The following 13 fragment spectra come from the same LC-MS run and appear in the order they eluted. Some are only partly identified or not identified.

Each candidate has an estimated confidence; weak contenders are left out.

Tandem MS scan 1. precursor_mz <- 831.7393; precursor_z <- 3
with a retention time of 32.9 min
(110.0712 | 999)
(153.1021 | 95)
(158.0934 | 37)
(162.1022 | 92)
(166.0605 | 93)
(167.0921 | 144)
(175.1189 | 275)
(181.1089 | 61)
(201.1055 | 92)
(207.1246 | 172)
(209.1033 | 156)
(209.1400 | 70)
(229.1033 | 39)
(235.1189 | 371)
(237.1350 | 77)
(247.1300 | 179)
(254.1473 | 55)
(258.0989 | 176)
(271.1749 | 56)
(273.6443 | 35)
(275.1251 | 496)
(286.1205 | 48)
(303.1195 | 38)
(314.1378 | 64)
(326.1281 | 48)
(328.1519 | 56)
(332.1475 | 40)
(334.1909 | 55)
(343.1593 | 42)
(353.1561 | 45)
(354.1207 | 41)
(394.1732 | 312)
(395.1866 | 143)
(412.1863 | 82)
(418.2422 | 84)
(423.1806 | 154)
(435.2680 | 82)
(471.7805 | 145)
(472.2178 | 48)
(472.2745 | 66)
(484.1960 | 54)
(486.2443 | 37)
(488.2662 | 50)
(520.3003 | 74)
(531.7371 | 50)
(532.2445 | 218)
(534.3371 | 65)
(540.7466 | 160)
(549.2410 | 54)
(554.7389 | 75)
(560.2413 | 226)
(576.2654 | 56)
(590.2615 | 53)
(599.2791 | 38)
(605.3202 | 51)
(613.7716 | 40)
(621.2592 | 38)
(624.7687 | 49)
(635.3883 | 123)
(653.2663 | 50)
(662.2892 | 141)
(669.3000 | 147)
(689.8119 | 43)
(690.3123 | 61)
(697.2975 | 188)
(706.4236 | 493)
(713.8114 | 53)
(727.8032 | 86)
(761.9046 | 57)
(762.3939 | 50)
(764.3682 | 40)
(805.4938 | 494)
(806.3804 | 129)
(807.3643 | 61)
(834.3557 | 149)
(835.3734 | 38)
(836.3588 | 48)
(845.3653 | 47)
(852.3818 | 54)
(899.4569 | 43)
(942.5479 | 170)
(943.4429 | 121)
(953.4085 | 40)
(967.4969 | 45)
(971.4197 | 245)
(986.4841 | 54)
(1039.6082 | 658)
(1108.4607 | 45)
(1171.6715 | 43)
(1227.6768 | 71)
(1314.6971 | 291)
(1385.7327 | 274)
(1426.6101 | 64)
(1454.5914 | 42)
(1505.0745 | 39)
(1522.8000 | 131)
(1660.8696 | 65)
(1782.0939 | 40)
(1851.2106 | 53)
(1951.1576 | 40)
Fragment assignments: none
Best match: unidentified

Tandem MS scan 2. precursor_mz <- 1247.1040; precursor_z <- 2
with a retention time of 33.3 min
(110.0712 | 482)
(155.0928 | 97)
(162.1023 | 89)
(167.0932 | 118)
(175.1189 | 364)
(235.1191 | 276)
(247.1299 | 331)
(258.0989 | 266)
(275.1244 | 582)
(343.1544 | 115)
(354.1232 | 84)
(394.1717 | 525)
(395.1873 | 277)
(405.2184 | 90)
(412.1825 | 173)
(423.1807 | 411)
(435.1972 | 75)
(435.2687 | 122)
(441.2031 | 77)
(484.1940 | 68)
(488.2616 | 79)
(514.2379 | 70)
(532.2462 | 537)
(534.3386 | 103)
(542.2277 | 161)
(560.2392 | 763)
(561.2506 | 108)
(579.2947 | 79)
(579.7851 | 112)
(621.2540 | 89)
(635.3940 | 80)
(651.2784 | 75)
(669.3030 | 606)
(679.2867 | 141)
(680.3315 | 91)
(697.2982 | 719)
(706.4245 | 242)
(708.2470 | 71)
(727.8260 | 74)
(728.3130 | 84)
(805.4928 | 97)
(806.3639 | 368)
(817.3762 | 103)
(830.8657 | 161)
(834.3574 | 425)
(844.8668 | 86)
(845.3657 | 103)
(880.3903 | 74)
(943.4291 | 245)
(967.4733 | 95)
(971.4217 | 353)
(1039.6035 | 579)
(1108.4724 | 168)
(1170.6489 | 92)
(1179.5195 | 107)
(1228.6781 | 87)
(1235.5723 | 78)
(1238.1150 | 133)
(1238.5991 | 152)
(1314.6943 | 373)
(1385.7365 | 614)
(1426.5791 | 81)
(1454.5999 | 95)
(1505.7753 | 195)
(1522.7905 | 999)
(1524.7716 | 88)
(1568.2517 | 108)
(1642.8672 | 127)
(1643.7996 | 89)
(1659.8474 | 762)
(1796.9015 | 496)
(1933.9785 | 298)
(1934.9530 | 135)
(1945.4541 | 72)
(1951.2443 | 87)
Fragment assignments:
y_1 175.1189
y_12 1314.6943
y_13 1385.7365
b_3 343.1544
b_10 1108.4724
b_11 1179.5195
precursor-H2O 2+ 1238.1150
precursor-NH3 2+ 1238.5991
Best match: EVNDSM[Oxidation]PAFTADKLRDELAAAGR
Match probability: 30%

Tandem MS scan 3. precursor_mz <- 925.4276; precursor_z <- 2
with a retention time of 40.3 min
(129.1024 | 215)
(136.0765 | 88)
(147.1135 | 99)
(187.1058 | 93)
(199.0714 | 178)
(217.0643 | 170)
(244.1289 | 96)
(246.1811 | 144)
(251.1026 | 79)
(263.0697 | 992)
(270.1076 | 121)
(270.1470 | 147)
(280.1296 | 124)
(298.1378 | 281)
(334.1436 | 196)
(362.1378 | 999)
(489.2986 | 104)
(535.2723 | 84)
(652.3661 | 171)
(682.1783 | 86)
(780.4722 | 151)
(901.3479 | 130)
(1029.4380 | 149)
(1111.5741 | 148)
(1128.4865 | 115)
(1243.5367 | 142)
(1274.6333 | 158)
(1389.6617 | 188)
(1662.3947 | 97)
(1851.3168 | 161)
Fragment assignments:
y_1 147.1135
y_2 246.1811
y_4 489.2986
y_5 652.3661
y_6 780.4722
y_9 1111.5741
y_10 1274.6333
y_11 1389.6617
b_2 263.0697
b_3 362.1378
y_1-H2O 129.1024
b_2-CH4SO 199.0714
b_3-CH4SO 298.1378
a_3 334.1436
int. DK 244.1289
int. YS 251.1026
imm. Y 136.0765
Best match: M[Oxidation]DVVDYSEDKYKDVK
Match probability: 99%
Modifications: oxidation on M1
Share of listed intensity explained: 73%
Backbone bonds with an ion: 10 of 14
Order taken from the database: M1-D2, S7-D9, K12-D13

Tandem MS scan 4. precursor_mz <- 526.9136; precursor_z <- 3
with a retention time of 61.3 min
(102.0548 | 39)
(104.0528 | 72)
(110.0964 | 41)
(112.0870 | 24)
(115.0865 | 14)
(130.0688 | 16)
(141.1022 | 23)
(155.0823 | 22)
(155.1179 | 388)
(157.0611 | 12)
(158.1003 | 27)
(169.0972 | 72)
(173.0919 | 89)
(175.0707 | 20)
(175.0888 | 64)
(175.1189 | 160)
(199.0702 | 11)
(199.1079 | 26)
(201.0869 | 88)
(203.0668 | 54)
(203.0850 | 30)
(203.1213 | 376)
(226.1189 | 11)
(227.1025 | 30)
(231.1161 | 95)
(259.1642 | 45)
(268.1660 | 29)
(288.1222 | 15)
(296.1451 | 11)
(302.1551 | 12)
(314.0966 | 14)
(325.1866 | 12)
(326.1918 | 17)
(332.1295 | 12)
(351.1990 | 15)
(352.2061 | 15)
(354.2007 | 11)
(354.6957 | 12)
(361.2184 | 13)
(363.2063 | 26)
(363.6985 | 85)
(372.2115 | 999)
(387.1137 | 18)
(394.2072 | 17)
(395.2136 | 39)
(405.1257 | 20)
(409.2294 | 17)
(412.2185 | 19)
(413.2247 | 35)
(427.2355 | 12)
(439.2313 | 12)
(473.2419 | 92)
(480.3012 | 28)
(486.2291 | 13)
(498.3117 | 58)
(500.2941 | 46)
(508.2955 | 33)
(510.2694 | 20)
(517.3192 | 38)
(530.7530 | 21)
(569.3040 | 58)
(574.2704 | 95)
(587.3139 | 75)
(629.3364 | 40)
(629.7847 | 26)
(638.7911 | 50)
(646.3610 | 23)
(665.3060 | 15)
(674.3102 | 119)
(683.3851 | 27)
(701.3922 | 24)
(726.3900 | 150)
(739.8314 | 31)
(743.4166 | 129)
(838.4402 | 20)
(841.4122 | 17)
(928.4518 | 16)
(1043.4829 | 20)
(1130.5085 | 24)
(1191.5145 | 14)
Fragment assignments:
y_1 175.1189
y_4 517.3192
y_4 2+ 259.1642
y_5 646.3610
y_6 743.4166
y_6 2+ 372.2115
y_8 2+ 473.2419
y_9 2+ 530.7530
y_10 2+ 574.2704
y_11 2+ 638.7911
y_12 2+ 674.3102
y_13 2+ 739.8314
b_2 231.1161
b_3 302.1551
y_4-NH3 500.2941
y_5-NH3 629.3364
y_6-NH3 726.3900
y_6-H2O 2+ 363.2063
y_6-NH3 2+ 363.6985
y_7-NH3 841.4122
y_8-NH3 928.4518
y_9-NH3 1043.4829
y_10-NH3 1130.5085
y_11-H2O 2+ 629.7847
y_12-H2O 2+ 665.3060
a_2 203.1213
int. AE-CO 173.0919
int. SD-CO 175.0707
int. MA-CO 175.0888
int. PE-CO 199.1079
int. AE 201.0869
int. SD 203.0668
int. MA 203.0850
int. PE 227.1025
int. MAE 332.1295
int. SDSD 405.1257
int. PESVR 569.3040
imm. E 102.0548
imm. M 104.0528
imm. R-NH3 112.0870
Best match: VMAESDSDPESVRR picked at isotope +1
Match probability: 90%
Modifications: none
Share of listed intensity explained: 72%
Backbone bonds with an ion: 10 of 13
Order taken from the database: S7-D8, S11-R13

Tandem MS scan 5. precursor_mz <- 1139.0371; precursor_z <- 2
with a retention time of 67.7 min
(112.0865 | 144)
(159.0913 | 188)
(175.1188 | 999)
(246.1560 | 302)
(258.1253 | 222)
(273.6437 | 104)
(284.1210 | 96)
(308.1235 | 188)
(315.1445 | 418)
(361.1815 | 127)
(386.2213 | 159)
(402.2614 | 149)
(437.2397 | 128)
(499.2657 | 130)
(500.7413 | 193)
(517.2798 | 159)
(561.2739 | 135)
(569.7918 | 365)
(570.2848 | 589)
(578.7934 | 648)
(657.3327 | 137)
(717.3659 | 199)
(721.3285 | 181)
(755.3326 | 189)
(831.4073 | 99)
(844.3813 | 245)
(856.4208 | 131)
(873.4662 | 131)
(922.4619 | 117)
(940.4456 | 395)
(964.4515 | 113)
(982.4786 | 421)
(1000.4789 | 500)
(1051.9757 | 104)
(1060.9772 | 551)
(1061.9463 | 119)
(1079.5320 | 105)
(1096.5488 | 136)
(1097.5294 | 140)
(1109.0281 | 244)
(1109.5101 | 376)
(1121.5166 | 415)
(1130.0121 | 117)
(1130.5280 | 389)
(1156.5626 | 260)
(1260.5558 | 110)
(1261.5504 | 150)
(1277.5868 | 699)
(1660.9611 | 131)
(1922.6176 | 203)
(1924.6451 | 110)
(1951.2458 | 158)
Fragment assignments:
y_1 175.1188
y_3 402.2614
y_4 517.2798
y_7 873.4662
y_10 1156.5626
y_10 2+ 578.7934
b_2 258.1253
b_3 315.1445
b_7 721.3285
b_20 2+ 1051.9757
y_4-H2O 499.2657
y_10-H2O 2+ 569.7918
y_10-NH3 2+ 570.2848
precursor-H2O 2+ 1130.0121
precursor-NH3 2+ 1130.5280
int. DPA 284.1210
int. SGY 308.1235
imm. R-NH3 112.0865
imm. W 159.0913
Best match: WAGVSGYVEGDPADAERDARR
Match probability: 90%
Modifications: none
Share of listed intensity explained: 43%
Backbone bonds with an ion: 8 of 20
Order taken from the database: W1-A2, V4-Y7, V8-D11, P12-D14, A15-R17, A19-R20

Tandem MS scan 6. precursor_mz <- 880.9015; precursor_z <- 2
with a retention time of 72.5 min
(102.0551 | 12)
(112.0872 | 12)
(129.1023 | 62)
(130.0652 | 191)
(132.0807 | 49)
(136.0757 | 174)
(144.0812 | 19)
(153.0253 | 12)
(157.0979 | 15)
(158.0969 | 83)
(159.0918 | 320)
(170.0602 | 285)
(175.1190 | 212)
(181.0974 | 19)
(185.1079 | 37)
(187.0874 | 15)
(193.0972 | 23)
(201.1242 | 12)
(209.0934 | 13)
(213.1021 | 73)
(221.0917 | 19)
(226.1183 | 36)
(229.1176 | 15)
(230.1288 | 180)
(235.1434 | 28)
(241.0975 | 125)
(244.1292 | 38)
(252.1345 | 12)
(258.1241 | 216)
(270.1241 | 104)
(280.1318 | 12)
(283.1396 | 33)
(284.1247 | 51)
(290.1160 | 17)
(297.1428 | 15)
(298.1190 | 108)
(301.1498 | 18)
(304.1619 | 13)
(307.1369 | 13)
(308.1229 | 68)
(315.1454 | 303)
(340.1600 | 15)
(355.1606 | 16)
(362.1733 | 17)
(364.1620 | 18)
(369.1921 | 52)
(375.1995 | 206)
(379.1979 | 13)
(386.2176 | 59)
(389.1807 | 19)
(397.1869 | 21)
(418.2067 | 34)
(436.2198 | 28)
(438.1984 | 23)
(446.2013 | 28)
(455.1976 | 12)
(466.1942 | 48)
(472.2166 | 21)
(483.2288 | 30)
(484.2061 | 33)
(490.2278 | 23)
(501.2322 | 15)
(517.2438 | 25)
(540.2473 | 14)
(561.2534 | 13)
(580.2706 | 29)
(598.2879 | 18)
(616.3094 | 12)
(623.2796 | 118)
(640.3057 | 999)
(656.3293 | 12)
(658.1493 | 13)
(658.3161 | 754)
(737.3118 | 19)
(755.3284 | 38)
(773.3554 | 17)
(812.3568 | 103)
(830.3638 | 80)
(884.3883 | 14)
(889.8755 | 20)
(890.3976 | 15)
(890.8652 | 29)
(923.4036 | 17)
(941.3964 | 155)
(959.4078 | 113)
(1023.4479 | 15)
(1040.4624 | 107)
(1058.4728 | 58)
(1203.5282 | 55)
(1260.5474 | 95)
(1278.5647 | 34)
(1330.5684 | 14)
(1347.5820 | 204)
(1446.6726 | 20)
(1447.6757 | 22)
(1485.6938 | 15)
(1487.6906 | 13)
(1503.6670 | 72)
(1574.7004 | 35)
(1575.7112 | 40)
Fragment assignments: none
Best match: unassigned

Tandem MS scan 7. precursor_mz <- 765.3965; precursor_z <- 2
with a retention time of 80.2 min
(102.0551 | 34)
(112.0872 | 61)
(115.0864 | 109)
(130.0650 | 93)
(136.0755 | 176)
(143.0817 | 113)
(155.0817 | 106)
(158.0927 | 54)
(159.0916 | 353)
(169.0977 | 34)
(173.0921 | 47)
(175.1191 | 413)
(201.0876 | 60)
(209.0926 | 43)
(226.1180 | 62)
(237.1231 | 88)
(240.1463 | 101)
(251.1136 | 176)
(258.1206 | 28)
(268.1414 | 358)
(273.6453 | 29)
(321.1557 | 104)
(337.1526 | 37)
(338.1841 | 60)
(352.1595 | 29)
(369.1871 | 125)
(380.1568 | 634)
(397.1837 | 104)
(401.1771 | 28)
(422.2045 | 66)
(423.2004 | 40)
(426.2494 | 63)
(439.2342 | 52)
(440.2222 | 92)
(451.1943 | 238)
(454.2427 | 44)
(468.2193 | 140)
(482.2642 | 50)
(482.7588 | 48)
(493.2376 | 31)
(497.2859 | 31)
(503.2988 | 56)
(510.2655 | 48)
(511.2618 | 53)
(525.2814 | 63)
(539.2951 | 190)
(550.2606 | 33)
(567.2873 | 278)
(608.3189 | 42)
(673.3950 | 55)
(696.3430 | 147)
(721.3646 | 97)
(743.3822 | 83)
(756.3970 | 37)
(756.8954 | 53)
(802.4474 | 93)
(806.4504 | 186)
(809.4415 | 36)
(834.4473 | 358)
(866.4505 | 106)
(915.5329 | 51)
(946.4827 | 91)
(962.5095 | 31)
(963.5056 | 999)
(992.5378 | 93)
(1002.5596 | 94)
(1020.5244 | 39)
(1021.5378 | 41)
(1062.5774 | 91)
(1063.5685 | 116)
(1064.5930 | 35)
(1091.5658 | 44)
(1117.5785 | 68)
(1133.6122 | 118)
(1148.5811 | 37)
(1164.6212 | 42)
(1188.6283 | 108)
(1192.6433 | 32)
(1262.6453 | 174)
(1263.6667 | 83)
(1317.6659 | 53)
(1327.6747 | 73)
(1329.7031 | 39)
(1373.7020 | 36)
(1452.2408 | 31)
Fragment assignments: none
Best match: unknown

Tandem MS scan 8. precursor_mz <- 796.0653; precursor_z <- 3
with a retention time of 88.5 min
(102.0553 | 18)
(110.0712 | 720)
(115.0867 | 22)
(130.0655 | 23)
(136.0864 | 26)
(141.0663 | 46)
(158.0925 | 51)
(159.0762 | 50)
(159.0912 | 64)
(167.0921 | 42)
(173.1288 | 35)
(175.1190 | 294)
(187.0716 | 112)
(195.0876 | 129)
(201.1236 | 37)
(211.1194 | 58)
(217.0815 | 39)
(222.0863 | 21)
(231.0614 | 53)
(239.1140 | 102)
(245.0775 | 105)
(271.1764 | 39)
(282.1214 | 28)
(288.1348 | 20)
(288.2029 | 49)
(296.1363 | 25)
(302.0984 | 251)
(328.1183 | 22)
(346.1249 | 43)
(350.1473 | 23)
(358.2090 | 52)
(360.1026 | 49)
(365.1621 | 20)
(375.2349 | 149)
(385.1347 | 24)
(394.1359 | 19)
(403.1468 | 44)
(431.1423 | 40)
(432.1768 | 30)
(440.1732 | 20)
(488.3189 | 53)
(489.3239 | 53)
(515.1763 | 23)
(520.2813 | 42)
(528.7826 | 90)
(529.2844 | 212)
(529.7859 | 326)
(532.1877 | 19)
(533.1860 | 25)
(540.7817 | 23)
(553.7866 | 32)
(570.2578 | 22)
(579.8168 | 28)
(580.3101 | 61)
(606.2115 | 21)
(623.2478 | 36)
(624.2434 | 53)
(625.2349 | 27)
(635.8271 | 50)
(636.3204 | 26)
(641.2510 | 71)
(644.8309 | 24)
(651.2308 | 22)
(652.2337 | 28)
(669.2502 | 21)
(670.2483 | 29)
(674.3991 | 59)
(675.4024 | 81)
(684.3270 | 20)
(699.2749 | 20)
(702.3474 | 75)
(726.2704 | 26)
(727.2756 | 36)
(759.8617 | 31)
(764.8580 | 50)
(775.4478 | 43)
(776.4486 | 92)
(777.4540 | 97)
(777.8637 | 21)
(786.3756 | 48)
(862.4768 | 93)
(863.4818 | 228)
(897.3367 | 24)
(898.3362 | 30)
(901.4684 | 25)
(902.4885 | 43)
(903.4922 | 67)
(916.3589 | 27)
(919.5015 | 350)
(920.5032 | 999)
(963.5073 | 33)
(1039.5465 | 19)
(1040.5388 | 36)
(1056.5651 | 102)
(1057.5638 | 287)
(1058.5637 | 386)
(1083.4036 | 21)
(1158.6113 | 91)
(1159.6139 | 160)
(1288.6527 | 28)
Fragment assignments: none
Best match: not identified

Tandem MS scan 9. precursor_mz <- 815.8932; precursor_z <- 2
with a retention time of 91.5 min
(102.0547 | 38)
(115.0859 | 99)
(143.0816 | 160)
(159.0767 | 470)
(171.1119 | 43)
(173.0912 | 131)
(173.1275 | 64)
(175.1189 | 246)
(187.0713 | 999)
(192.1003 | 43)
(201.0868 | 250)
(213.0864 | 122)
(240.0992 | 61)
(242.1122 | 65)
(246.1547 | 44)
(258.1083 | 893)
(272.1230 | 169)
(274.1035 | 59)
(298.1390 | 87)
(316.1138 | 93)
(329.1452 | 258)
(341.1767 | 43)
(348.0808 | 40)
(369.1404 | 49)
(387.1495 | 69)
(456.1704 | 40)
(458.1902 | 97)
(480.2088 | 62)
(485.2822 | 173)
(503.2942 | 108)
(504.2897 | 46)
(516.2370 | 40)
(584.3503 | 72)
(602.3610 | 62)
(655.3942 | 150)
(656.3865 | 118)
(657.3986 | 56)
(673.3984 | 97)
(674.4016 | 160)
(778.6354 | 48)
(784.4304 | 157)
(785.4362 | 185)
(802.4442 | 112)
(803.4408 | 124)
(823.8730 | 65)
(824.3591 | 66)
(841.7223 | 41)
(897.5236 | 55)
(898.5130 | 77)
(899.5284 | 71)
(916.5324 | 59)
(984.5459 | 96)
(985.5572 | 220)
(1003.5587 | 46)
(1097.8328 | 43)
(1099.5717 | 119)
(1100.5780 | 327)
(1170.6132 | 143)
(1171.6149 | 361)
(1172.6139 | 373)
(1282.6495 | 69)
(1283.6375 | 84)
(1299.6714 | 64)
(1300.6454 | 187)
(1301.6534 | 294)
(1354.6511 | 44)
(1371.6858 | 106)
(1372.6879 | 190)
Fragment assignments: none
Best match: no reliable match

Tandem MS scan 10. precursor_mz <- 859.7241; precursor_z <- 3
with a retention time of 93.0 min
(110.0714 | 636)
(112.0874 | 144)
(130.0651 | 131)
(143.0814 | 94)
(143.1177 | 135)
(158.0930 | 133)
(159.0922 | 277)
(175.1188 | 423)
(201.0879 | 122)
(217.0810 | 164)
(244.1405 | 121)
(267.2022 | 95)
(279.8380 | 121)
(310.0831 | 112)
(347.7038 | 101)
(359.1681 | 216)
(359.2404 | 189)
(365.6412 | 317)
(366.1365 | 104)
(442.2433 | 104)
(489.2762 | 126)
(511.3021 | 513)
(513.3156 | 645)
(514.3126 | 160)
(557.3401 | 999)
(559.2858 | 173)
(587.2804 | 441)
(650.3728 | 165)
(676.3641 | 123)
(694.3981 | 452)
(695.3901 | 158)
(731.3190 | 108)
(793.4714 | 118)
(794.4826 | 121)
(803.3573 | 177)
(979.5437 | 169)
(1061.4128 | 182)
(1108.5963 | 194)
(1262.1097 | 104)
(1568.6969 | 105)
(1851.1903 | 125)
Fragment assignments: none
Best match: none found

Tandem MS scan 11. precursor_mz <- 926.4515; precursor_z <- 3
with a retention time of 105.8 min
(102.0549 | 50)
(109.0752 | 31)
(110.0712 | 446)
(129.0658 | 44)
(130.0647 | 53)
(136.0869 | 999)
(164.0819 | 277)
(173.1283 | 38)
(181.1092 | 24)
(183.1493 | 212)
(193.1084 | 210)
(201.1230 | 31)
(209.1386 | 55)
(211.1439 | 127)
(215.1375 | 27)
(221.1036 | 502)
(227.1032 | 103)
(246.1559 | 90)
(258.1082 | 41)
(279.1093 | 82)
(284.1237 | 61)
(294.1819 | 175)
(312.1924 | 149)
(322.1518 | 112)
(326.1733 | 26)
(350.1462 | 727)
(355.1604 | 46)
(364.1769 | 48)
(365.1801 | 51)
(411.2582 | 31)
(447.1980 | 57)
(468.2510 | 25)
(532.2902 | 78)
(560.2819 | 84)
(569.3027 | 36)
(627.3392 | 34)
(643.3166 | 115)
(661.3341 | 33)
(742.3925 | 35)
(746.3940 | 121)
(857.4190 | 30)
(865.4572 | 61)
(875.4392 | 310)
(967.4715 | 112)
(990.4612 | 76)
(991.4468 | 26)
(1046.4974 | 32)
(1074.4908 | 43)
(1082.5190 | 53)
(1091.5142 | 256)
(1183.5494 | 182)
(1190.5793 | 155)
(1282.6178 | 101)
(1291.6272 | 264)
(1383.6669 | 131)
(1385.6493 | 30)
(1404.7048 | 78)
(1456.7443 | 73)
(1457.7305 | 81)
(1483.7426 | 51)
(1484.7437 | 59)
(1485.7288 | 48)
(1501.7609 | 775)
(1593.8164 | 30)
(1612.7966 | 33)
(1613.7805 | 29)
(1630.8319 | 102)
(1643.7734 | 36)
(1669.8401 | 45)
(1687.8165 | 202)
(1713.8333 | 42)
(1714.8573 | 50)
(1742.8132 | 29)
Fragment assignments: none
Best match: no confident match

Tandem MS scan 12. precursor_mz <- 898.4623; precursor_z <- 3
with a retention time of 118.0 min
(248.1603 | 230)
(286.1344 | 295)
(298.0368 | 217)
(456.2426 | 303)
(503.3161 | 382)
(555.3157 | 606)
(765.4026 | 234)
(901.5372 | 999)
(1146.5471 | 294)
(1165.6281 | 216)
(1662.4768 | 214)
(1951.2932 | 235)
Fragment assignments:
y_2 248.1603
y_5 503.3161
y_9 901.5372
Best match: MLEHDIAGLVVTPADDDGEVLGVVTK
Match probability: 60%

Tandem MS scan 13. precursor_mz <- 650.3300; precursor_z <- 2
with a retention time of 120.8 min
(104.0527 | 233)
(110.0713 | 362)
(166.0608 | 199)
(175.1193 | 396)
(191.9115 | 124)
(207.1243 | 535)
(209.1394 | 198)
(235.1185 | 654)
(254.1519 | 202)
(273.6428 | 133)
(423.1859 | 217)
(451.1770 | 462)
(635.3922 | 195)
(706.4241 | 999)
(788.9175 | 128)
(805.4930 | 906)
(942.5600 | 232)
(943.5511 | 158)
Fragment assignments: none
Best match: not identified

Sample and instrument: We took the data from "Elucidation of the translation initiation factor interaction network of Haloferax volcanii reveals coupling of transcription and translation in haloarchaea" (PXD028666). The sample under study is from Haloferax volcanii. The study maps the protein-protein interaction network of archaeal translation initiation factors and RNA polymerase subunits in Haloferax volcanii. N-terminally His6-tagged baits were overproduced in deletion or wild-type strains, affinity isolated under high salt, and co-isolated proteins identified by LC-MS/MS, with DHFR-overproducing and empty-vector strains as negative controls, in three biological replicates. Conditions of this sample: material: cytoplasmic extract, nickel affinity eluate; extract: His6-tag co-affinity isolation, tryptic digest. Peptides were generated by digestion with trypsin. The peptide ions were fragmented by HCD; the mass spectrometer was LTQ Orbitrap Velos.